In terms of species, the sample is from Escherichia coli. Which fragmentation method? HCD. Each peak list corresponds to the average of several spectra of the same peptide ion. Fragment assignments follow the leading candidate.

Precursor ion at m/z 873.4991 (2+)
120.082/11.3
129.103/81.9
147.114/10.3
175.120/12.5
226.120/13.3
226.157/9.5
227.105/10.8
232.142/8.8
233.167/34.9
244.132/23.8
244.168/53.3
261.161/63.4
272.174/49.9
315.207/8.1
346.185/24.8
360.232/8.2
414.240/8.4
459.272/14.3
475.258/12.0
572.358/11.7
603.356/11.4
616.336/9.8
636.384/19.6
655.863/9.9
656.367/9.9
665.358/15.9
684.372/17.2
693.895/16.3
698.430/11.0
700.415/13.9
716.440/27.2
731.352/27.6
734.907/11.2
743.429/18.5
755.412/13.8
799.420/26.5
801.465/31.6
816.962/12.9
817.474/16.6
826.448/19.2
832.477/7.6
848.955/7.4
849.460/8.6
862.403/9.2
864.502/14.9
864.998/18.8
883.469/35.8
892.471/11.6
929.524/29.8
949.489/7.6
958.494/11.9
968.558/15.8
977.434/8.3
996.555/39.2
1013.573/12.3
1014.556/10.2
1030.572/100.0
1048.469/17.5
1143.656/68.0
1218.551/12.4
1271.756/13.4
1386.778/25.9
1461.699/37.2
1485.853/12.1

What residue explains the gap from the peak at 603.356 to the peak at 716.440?
The gap amounts to 113.084; the matching residue is leucine or isoleucine (L/I) at residue mass 113.084.

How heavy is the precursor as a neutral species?
1744.984 Da [(m/z − 1.00728) × 2].

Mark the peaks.
y1 +R at 175.120 | y2 +G at 232.142 | y3 +N at 346.185 | y4 +I at 459.272 | y5 +L at 572.358 | y6 +Q at 700.415 | y7 +T at 801.465 | y8 +Q at 929.524 | y9 +T at 1030.572 | y10 +I at 1143.656 | y11 +K at 1271.756 | y11++ at 636.384 | y12 +D at 1386.778 | y12++ at 693.895 | y13 +V at 1485.853 | y13++ at 743.429 | y14++ +F at 816.962 | b2 +IF at 261.161 | b3 +V at 360.232 | b4 +D at 475.258 | b5 +K at 603.356 | b6 +I at 716.440 | y13-NH3++ at 734.907 | b6-H2O at 698.430 | a2 at 233.167 | p-H2O++ at 864.502 | p-NH3++ at 864.998 | DK internal at 244.132 | imm. F at 120.082 | y14++ M+1 at 817.474

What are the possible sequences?
IFVDKITQTQLINGR (99%)

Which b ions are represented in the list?
b2, b3, b4, b5 and b6.

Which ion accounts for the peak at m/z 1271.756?
The signal at m/z 1271.756 corresponds to y11, namely the last 11 residues (KITQTQLINGR), charge 1+.